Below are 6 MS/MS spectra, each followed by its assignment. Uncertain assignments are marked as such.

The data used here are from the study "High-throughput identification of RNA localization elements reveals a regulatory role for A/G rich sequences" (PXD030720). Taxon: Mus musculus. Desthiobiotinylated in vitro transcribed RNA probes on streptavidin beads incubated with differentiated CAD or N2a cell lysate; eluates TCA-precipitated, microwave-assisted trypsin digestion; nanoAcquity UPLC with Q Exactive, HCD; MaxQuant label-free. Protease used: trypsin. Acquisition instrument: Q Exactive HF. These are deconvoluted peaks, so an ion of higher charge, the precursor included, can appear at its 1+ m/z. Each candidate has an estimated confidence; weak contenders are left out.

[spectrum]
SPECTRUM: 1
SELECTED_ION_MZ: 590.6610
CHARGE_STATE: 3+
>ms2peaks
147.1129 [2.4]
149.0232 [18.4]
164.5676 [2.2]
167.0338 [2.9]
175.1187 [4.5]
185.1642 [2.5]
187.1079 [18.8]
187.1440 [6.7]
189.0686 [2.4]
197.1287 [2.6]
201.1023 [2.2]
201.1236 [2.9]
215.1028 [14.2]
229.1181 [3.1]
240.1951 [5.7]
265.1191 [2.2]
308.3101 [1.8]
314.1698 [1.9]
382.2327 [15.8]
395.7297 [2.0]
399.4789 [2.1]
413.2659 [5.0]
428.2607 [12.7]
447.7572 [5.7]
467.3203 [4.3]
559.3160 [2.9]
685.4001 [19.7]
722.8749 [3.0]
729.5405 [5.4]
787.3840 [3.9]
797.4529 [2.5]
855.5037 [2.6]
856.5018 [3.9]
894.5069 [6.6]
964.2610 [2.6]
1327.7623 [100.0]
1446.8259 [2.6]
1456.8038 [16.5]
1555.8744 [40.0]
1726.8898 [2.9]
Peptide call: DVVEPLLRPQWYVR (fairly confident, 90%)
Calculated monoisotopic mass: 1768.9624 Da; Precursor mass error: -0.7 ppm; Intensity explained: 57%; Organism: Mus musculus; Neutral mass: 1768.961 Da; Order not fixed by the main ion series: D1-V2, P5-L6, L7-V13
Annotation: 175.1187 -> y1, 559.3160 -> y8++, 1327.7623 -> y10, 1456.8038 -> y11, 1555.8744 -> y12, 215.1028 -> b2, 314.1698 -> b3, 187.1079 -> a2, 201.1236 -> int. VE-CO, 229.1181 -> int. VE

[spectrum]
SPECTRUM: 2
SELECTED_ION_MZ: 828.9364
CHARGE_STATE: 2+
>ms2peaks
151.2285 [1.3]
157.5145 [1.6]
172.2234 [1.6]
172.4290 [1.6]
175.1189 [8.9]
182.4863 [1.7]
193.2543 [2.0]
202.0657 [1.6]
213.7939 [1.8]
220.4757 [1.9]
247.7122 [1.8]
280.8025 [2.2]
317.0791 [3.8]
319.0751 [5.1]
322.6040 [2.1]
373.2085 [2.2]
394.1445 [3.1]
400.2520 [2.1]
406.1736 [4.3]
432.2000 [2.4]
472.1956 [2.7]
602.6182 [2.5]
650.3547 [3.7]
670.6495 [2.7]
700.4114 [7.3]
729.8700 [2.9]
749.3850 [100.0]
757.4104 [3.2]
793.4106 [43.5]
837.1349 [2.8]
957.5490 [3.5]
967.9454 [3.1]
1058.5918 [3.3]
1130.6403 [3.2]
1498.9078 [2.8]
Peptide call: GATQGPSTGTVPQATKR (fairly confident, 90%)
Calculated monoisotopic mass: 1655.8591 Da; Precursor mass error: -0.5 ppm; Intensity explained: 11%; Organism: Mus musculus; Neutral mass: 1655.858 Da; Order not fixed by the main ion series: G1-Q4, G5-S7, G9-V11, P12-K16
Annotation: 175.1189 -> y1, 700.4114 -> y6, 957.5490 -> y9, 1058.5918 -> y10, 650.3547 -> y13++

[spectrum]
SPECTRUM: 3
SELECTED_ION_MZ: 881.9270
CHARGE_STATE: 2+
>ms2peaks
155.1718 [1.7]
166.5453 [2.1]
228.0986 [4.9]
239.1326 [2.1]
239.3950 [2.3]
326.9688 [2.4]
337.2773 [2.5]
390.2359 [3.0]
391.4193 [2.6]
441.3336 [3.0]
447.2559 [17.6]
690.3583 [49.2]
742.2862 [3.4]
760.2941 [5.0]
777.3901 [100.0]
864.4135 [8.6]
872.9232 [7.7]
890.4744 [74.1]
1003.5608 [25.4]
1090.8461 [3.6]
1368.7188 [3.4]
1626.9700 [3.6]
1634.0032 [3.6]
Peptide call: SHM(ox)YPQLMDRNKAR (tentative, 50%); else SHMYPQLM(ox)DRNKAR (doubtful, 10%); else something unlisted (tentative, 40%)
The fragments leave the site open.
Neutral mass: 1761.839 Da
Annotation under the best match: 890.4744 -> y7, 1003.5608 -> y8, 760.2941 -> b6, 742.2862 -> b6-H2O, 872.9232 -> precursor-H2O++

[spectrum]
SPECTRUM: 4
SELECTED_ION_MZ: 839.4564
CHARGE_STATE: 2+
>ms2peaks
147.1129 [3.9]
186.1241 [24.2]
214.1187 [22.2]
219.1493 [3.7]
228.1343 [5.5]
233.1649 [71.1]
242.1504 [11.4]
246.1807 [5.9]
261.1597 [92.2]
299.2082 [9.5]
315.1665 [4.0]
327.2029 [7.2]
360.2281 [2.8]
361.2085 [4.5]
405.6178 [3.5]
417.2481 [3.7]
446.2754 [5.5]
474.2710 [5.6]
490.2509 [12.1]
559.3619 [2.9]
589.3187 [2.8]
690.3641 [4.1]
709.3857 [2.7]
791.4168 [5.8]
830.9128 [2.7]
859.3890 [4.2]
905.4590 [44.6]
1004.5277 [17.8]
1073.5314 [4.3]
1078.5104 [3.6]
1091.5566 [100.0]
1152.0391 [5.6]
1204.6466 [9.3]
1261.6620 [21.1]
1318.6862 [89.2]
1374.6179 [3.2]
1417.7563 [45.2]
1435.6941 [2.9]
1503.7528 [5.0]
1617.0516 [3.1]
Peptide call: IFVGGLSVNTTVEDVK (confident, 99%)
Calculated monoisotopic mass: 1676.8985 Da; Precursor mass error: -0.2 ppm; Intensity explained: 90%; Organism: Mus musculus; Neutral mass: 1676.898 Da; Order not fixed by the main ion series: I1-F2
Annotation: 147.1129 -> y1, 246.1807 -> y2, 361.2085 -> y3, 490.2509 -> y4, 589.3187 -> y5, 690.3641 -> y6, 791.4168 -> y7, 905.4590 -> y8, 1004.5277 -> y9, 1091.5566 -> y10, 1204.6466 -> y11, 1261.6620 -> y12, 1318.6862 -> y13, 1417.7563 -> y14, 709.3857 -> y14++, 261.1597 -> b2, 360.2281 -> b3, 417.2481 -> b4, 474.2710 -> b5, 233.1649 -> a2, 446.2754 -> a5, 186.1241 -> int. VN-CO, 214.1187 -> int. VN, 228.1343 -> int. GGL, 315.1665 -> int. VNT, 327.2029 -> int. VGGL

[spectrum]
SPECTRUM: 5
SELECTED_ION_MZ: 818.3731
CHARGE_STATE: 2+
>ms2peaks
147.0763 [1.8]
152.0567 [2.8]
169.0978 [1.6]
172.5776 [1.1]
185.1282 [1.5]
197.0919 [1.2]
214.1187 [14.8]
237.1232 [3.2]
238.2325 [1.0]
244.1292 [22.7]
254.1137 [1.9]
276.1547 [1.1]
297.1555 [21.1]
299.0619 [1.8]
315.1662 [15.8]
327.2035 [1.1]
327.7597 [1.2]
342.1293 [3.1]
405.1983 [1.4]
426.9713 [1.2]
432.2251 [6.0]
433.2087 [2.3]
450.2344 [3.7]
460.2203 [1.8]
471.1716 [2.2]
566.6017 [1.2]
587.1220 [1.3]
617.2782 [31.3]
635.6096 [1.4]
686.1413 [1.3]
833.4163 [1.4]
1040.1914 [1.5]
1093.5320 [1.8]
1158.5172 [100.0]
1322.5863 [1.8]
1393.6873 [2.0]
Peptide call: VNTYPEDSLPDEEK (fairly confident, 90%)
Calculated monoisotopic mass: 1634.7312 Da; Precursor mass error: +0.3 ppm; Intensity explained: 74%; Organism: Mus musculus; Neutral mass: 1634.732 Da; Order not fixed by the main ion series: V1-N2, P5-L9, P10-D11, E13-K14
Annotation: 276.1547 -> y2, 405.1983 -> y3, 617.2782 -> y5, 1158.5172 -> y10, 214.1187 -> b2, 315.1662 -> b3, 197.0919 -> b2-NH3, 297.1555 -> b3-H2O, 460.2203 -> b4-H2O, 342.1293 -> int. PED, 471.1716 -> int. PDEE

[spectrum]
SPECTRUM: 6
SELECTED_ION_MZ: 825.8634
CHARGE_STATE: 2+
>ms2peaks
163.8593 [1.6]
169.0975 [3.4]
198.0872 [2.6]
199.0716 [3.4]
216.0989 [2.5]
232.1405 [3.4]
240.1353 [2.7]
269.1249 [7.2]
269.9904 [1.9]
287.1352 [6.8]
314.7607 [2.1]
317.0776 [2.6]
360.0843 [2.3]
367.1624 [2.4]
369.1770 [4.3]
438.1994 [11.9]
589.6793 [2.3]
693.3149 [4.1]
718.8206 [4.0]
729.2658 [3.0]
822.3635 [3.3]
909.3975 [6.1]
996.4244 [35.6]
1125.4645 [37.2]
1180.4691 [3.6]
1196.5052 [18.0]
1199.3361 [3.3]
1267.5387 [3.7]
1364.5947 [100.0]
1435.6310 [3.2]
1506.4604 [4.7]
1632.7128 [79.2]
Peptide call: QSAPAAESSESTSGEGR (confident, 99%)
Calculated monoisotopic mass: 1649.7129 Da; Precursor mass error: -0.4 ppm; Intensity explained: 70%; Organism: Mus musculus; Neutral mass: 1649.712 Da; Order not fixed by the main ion series: Q1-S2, S11-E15, G16-R17
Annotation: 232.1405 -> y2, 693.3149 -> y7, 822.3635 -> y8, 909.3975 -> y9, 996.4244 -> y10, 1125.4645 -> y11, 1196.5052 -> y12, 1267.5387 -> y13, 1364.5947 -> y14, 1435.6310 -> y15, 216.0989 -> b2, 287.1352 -> b3, 198.0872 -> b2-H2O, 199.0716 -> b2-NH3, 269.1249 -> b3-H2O, 367.1624 -> b4-NH3, 438.1994 -> b5-NH3, 169.0975 -> int. AP, 240.1353 -> int. APA, 369.1770 -> int. PAAE